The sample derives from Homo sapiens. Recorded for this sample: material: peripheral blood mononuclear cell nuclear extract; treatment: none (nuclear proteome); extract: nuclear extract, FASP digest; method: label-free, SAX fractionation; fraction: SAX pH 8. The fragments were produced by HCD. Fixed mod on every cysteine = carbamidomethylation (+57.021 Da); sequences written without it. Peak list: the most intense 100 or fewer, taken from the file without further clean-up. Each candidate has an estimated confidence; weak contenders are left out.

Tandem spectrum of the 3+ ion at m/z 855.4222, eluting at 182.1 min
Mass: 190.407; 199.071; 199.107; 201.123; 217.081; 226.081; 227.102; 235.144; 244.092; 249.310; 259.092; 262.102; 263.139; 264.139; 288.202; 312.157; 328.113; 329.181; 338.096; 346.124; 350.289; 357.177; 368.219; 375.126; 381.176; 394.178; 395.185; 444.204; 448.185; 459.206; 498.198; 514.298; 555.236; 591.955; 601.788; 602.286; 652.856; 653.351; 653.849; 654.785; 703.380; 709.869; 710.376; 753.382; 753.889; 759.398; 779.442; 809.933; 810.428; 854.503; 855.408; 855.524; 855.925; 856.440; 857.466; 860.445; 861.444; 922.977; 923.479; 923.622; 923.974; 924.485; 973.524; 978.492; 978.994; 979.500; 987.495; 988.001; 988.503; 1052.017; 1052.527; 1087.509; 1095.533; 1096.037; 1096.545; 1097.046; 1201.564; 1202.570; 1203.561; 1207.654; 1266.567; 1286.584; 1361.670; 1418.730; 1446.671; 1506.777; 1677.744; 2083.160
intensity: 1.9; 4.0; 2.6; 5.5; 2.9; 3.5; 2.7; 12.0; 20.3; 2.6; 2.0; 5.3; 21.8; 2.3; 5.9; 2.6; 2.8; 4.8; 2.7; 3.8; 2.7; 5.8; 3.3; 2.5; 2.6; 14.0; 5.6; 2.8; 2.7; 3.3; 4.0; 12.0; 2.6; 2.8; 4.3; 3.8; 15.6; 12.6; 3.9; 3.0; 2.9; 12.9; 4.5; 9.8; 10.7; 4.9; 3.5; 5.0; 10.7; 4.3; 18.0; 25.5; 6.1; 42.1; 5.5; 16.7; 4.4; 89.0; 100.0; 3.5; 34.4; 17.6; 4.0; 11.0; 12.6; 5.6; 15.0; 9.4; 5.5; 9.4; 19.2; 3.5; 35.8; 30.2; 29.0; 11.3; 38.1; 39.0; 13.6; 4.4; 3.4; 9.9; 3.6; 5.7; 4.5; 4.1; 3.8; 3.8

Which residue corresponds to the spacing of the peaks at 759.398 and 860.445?
Gap: 101.047 | Match: threonine (T) | Residue mass: 101.048

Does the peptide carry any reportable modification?
No modifications to list.

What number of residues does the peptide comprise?
Number of residues: 25.

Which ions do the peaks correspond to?
y2 +LR 288.202 | y4 +PE 514.298 | y7 +SSA 759.398 | y8 +T 860.445 | y9 +I 973.524 | y12^2 +PPH 652.856 | y14 +GG 1418.730 | y14^2 709.869 | y15^2 +S 753.382 | y16^2 +L 809.933 | y18^2 +PE 922.977 | y19^2 +E 987.495 | y20^2 +E 1052.017 | y21^2 +S 1095.533 | b3 +SSS 262.102 | y19-H2O^2 978.492 | b3-H2O 244.092 | b4-H2O 357.177 | b5-H2O 444.204 | int(SE-H2O) 199.071 | int(EP-CO) 199.107 | int(SL) 201.123 | int(SE) 217.081 | int(EP) 227.102 | int(EE) 259.092 | int(SEE-H2O) 328.113 | int(SEE) 346.124 | int(LSEE) 459.206 | y12^2 isotope 653.351 | y12^2 2nd isotope 653.849 | y14^2 isotope 710.376 | y15^2 isotope 753.889 | y8 isotope 861.444 | y18^2 isotope 923.479 | y18^2 2nd isotope 923.974 | y19-H2O^2 isotope 978.994 | y19-H2O^2 2nd isotope 979.500 | y19^2 isotope 988.001 | y19^2 2nd isotope 988.503 | y20^2 isotope 1052.527 | y21^2 isotope 1096.037 | y21^2 2nd isotope 1096.545 | y21^2 3rd isotope 1097.046

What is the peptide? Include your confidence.
SSSLSEEPELSGGPPHITSSAPELR - almost certain

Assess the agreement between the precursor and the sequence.
theoretical_mz=855.4207; error=+1.8 ppm.

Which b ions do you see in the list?
b3.

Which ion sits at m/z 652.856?
Peak m/z 652.856 -> y12^2: the last 12 residues (PPHITSSAPELR), charge 2+.